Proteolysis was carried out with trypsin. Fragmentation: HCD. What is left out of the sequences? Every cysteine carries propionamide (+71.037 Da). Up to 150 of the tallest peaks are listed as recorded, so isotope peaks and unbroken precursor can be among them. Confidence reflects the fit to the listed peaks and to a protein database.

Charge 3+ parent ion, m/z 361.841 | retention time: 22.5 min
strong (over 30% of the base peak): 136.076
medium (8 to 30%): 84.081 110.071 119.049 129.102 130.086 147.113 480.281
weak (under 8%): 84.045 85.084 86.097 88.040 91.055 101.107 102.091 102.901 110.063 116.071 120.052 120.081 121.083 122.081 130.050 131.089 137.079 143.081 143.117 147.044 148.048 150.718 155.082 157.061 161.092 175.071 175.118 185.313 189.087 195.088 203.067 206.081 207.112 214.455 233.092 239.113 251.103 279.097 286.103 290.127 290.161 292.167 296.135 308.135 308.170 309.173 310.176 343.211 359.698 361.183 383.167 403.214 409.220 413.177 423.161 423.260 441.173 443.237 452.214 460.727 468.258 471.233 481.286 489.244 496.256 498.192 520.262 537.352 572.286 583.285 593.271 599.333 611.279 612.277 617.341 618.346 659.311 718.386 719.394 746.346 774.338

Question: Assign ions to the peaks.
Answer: 84.08 = imm. K-NH3; 85.08 = imm. K-NH3 iso1; 86.10 = imm. L/I; 88.04 = imm. D; 101.11 = imm. K; 110.07 = imm. H; 129.10 = y(1)-H2O+; 130.09 = y(1)-NH3+; 131.09 = y(1)-NH3+ iso1; 136.08 = imm. Y; 137.08 = imm. Y iso1; 147.11 = y(1)+; 161.09 = ST-CO internal; 175.07 = DS-CO internal; 189.09 = ST internal; 195.09 = HG internal; 203.07 = DS internal; 239.11 = TH internal; 251.10 = a(2)+; 279.10 = b(2)+; 292.17 = y(2)-H2O+; 296.14 = THG internal; 308.17 = HGL internal; 310.18 = y(2)+; 359.70 = y(6)++; 383.17 = STHG internal; 403.21 = y(7)++; 409.22 = THGL internal; 423.26 = y(3)+; 441.17 = DSTH internal; 452.21 = y(8)-NH3++; 460.73 = y(8)++; 471.23 = HGLY internal; 480.28 = y(4)+; 481.29 = y(4)+ iso1; 617.34 = y(5)+; 618.35 = y(5)+ iso1; 718.39 = y(6)+; 719.39 = y(6)+ iso1; 746.35 = a(7)+; 774.34 = b(7)+

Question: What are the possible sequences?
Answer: {"YDSTHGLYK": "99%"}

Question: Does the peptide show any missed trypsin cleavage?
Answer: No.

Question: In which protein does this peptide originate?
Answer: Glyceraldehyde-3-phosphate dehydrogenase (PANT1444_LOCUS10261, A0A7S0ELY2, Phaeocystis antarctica), residues 49 to 57.

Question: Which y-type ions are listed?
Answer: y1, y2, y3, y4, y5, y6, y7 and y8.

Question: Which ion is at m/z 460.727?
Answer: mz=460.727; ion=y(8)++; description=the last 8 residues (DSTHGLYK), charge 2+